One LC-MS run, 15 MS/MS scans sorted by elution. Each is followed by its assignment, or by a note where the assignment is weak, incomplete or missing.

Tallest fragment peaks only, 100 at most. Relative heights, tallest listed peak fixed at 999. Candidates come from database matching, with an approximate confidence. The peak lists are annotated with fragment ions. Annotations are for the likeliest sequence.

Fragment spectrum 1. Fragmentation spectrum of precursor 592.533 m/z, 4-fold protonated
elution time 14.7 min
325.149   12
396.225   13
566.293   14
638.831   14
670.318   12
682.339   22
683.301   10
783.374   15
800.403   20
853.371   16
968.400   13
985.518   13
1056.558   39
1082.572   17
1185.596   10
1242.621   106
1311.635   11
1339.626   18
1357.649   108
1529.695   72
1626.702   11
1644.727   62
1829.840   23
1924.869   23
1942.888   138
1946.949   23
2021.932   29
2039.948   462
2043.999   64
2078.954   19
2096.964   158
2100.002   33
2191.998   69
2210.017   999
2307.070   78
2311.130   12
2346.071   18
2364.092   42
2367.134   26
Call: no confident match

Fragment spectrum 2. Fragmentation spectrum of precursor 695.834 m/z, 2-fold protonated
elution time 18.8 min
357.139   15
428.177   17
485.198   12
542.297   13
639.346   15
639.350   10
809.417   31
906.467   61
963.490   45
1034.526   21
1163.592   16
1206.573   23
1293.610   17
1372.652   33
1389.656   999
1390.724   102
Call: unidentified

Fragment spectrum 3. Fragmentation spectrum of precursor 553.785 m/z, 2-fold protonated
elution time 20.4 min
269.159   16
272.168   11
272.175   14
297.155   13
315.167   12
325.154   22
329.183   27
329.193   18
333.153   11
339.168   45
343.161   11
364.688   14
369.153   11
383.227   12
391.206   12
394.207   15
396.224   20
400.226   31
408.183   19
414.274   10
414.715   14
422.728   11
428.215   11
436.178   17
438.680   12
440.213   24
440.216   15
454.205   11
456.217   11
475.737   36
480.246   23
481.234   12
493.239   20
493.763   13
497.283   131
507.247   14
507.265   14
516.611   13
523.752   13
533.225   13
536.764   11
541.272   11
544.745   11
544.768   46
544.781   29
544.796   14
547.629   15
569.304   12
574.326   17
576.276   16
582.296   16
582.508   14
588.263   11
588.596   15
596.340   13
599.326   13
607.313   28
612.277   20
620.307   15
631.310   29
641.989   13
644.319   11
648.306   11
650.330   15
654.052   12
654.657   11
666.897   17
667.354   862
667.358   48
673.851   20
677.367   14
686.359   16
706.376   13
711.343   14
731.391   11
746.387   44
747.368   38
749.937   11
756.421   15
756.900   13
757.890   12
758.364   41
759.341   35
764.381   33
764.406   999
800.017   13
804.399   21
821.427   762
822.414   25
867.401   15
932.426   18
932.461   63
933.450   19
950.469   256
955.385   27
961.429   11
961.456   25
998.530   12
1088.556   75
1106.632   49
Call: unknown

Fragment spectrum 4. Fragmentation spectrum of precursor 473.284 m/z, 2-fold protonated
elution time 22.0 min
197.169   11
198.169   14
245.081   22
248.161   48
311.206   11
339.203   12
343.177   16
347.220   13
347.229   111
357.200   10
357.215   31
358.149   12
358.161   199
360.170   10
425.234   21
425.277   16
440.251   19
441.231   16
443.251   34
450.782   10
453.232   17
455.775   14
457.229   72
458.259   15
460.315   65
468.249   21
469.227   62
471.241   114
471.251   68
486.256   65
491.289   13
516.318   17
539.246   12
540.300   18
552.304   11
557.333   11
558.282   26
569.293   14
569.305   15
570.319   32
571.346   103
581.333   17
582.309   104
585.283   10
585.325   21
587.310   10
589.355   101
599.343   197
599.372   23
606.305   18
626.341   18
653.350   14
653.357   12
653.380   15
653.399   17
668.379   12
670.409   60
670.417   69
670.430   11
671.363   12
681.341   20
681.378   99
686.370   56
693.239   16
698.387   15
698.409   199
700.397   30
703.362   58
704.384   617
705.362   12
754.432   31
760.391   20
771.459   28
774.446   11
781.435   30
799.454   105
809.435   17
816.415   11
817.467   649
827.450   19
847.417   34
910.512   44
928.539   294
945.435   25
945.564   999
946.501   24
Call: unidentified

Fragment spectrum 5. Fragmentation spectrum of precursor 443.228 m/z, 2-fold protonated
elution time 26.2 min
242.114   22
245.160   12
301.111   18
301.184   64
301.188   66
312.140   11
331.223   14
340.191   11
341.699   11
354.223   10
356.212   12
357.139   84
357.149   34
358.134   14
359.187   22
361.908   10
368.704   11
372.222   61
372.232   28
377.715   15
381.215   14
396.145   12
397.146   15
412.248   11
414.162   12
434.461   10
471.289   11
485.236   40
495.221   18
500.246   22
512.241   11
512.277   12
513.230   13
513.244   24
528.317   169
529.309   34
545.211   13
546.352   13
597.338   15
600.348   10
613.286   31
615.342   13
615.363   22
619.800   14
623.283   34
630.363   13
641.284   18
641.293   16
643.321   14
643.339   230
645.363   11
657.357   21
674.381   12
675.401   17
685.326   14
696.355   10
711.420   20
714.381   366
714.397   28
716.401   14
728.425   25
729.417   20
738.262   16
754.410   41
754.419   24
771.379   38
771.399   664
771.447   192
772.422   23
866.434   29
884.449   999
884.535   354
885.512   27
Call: unidentified

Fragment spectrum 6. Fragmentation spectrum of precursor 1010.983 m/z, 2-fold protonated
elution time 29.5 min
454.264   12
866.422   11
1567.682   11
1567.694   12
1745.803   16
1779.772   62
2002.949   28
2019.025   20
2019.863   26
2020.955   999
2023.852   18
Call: no reliable match

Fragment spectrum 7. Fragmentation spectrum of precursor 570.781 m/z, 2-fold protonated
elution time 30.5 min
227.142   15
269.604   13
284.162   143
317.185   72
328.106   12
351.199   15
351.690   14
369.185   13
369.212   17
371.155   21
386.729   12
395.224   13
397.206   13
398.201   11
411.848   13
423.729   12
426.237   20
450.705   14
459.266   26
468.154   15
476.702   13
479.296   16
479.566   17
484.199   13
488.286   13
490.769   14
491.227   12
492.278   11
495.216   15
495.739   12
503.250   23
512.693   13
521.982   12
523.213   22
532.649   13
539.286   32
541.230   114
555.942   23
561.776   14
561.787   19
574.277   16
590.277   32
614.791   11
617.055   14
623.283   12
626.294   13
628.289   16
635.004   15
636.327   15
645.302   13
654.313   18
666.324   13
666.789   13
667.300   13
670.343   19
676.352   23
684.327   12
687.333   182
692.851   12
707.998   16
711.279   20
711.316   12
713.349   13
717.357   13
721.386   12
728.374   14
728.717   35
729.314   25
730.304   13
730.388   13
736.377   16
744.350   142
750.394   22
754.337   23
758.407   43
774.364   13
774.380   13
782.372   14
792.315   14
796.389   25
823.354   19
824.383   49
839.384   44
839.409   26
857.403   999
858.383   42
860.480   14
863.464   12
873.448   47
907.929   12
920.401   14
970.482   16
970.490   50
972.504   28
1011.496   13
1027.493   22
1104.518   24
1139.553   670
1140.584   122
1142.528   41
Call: unidentified

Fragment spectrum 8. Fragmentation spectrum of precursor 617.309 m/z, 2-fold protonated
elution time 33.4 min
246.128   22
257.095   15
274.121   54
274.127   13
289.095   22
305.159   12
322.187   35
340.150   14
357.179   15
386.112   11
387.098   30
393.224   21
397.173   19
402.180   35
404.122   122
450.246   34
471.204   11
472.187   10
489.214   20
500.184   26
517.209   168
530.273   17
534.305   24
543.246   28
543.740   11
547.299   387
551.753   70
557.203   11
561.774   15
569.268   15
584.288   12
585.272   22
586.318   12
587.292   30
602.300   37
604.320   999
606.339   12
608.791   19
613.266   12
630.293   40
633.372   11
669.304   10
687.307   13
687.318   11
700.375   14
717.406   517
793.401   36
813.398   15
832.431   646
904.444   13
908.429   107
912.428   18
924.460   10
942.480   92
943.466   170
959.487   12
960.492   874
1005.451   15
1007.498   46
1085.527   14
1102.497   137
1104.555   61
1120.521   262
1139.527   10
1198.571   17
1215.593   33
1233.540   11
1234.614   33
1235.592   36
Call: unidentified

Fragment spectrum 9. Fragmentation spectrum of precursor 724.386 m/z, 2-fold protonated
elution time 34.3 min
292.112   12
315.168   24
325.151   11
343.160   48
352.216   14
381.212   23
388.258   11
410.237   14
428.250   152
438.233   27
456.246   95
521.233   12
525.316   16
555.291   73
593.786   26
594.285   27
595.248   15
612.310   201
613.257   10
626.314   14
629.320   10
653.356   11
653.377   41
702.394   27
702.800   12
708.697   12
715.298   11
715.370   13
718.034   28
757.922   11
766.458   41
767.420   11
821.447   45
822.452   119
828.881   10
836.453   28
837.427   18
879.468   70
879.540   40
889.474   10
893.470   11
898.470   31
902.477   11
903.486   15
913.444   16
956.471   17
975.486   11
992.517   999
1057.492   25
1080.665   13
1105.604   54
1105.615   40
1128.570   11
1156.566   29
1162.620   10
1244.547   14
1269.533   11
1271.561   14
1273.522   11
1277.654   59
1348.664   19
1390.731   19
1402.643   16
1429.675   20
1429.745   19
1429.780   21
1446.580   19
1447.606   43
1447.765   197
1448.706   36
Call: no confident match

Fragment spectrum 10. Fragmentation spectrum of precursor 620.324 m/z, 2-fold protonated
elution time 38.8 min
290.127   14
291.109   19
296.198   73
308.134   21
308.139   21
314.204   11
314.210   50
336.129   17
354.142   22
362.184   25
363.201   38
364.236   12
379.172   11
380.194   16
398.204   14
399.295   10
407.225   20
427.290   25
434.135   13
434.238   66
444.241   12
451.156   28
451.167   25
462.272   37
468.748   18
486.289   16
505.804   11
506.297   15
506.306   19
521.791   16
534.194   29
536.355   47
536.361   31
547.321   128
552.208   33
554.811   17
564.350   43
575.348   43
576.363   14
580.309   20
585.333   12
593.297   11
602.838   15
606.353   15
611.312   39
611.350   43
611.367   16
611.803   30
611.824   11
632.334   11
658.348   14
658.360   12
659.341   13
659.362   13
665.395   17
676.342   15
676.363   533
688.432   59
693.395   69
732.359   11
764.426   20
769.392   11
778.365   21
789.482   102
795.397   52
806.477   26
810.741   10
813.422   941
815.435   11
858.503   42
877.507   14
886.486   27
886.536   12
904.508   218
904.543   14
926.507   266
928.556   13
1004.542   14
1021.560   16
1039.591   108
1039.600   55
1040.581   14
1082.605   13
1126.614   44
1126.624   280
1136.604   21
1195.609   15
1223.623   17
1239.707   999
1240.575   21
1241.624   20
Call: no peptide assigned

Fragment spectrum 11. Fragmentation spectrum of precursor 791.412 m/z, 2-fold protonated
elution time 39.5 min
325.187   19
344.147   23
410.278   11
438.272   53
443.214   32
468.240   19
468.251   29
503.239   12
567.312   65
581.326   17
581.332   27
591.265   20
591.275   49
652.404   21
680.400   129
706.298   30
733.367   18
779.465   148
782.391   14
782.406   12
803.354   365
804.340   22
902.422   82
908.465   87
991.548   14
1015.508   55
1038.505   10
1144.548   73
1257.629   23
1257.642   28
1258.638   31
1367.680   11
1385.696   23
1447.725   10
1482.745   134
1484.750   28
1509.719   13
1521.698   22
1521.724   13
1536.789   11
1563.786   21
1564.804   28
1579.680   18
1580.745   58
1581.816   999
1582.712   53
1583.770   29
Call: no reliable match

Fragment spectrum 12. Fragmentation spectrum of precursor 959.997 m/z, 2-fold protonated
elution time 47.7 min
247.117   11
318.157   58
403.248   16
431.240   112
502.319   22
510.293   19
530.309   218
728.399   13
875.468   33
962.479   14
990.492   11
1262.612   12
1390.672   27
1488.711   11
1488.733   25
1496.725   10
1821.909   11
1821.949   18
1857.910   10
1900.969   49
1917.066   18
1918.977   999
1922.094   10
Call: no peptide assigned

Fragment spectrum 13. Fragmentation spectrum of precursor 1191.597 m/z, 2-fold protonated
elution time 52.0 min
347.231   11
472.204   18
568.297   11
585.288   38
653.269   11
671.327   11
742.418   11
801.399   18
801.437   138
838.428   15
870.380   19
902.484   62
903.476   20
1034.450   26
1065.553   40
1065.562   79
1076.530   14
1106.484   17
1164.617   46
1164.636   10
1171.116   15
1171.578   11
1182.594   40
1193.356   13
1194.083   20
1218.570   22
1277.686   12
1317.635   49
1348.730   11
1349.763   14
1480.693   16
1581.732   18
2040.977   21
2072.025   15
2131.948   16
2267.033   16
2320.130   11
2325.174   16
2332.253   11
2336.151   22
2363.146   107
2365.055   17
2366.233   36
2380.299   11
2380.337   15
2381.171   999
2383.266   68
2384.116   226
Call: no peptide assigned
A peptide near this m/z would explain some peaks: IDINENGNYALVYTPVEEISK (2+), giving y3 347.23, b5 585.29, y7 801.44, y8 902.48, y9 1065.55, y10 1164.62, y12 1348.73

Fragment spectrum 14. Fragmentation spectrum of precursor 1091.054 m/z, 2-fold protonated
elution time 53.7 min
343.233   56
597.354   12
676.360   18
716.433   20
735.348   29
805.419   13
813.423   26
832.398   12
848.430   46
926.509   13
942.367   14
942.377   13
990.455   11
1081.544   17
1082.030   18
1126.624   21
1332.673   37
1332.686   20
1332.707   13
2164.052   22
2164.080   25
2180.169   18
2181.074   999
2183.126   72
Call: unknown
A peptide near this m/z would explain some peaks: AWSLYNIGADTSANPYIPVK (2+), giving y3 343.23, y6 716.43, b6 735.35, b7 848.43, y13 1332.67

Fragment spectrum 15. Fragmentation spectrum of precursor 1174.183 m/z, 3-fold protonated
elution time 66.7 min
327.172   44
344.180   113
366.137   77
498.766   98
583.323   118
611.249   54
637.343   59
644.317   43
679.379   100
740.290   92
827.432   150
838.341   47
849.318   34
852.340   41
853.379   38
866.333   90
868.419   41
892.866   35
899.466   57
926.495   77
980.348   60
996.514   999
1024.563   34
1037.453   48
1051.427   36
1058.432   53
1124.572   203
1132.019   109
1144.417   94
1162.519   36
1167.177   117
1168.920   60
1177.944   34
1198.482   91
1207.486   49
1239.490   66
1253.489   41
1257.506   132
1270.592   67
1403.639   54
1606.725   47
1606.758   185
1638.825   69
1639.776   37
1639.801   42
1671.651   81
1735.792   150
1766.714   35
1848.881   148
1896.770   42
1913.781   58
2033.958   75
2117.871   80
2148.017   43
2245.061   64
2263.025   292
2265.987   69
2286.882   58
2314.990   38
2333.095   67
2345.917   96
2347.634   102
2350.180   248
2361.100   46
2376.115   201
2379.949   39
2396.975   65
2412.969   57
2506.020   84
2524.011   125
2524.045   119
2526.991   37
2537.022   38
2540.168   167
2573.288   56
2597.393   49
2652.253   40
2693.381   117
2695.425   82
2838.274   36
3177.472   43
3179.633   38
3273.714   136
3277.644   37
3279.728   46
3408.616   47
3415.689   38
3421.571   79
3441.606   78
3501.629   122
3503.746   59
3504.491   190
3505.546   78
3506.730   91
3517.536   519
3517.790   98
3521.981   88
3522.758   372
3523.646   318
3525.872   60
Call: no peptide assigned
A peptide near this m/z would explain some peaks: ESFSNDWDYIDNGQIEGFDYQPGYEYVLR (3+), giving y5 679.38, b7 866.33, y7 899.47, y8 996.51, y9 1124.57, b9 1144.42, b10 1257.51, y13 1606.76, b14 1671.65, y14 1735.79, y15 1848.88, b16 1913.78, y17 2033.96, b18 2117.87, y19 2263.03, y20 2376.12, b21 2524.01

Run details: Organism of origin: Chryseobacterium nematophagum. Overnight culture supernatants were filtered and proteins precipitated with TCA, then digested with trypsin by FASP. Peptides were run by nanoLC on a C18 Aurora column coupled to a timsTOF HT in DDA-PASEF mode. Sample details: material: culture supernatant (secreted proteins); time: overnight culture; extract: TCA precipitation. Proteins were digested with trypsin. The experiment used timsTOF HT as its mass spectrometer.